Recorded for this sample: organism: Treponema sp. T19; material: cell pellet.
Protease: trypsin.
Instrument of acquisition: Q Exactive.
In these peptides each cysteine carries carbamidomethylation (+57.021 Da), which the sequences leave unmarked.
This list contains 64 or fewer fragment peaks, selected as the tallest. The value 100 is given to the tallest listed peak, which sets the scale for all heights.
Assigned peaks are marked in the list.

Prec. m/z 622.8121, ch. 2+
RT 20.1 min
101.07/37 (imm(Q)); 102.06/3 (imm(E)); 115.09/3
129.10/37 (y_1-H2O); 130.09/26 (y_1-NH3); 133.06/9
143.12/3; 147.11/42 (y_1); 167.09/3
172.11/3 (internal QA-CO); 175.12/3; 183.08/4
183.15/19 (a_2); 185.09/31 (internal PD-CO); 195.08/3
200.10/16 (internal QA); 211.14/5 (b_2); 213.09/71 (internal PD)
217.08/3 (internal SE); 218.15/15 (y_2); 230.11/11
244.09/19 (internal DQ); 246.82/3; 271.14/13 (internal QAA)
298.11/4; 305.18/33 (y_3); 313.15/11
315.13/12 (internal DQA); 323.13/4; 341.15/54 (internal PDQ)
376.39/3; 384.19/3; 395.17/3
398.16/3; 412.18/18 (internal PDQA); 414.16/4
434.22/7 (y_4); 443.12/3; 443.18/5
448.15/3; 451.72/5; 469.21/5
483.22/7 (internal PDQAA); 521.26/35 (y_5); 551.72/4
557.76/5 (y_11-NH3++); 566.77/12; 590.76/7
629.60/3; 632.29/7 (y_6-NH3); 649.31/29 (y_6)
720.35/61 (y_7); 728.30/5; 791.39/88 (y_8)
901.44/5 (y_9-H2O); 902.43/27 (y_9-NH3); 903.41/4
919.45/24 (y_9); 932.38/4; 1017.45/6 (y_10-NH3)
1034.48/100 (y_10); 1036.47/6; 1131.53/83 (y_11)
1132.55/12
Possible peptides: {"IPDQAAQSESAK": "99%"}
Formula: C51H85N15O21 | Monoisotopic mass: 1243.6044 Da | Matched intensity: 86% | Protein match: HTH cro/C1-type domain-containing protein (HMPREF9195_02266, A0AA87TE20) | Protein positions: 253-264 | Measured neutral mass: 1243.610 Da | Stretches of unproven order: none